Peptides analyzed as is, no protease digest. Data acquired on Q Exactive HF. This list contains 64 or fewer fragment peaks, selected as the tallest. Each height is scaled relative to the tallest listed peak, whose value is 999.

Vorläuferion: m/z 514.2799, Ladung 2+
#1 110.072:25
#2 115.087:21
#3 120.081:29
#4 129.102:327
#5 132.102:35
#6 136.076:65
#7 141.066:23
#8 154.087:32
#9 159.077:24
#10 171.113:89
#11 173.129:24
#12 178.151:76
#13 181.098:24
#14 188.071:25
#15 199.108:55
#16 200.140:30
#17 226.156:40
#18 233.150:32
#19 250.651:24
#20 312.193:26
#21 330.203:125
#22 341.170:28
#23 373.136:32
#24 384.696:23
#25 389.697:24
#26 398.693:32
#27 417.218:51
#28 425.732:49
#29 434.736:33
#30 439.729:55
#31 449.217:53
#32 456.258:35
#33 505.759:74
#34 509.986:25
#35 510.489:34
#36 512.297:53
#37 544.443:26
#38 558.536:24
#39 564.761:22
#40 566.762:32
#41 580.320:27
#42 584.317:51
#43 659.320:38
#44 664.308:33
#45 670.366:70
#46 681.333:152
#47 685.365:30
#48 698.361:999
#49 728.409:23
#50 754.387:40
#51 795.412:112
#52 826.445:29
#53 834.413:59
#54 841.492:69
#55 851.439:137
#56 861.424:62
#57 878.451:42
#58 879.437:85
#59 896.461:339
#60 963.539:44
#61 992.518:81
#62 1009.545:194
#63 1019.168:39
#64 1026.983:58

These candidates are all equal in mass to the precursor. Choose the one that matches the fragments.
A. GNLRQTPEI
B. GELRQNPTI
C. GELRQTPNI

Best fit: B

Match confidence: confident
Matched peaks: 132.102 (y1 +I); 233.150 (y2 +T); 330.203 (y3 +P); 728.409 (y6 +RQN); 841.492 (y7 +L); 456.258 (b4); 584.317 (b5 +Q); 698.361 (b6 +N); 795.412 (b7 +P); 896.461 (b8 +T); 312.193 (y3-H2O); 681.333 (b6-NH3); 341.170 (b6-NH3++); 389.697 (b7-NH3++); 878.451 (b8-H2O); 879.437 (b8-NH3); 439.729 (b8-H2O++); 159.077 (a2); 670.366 (a6); 171.113 (int. PT-CO); 181.098 (int. PT-H2O); 199.108 (int. PT); 512.297 (int. LRQN)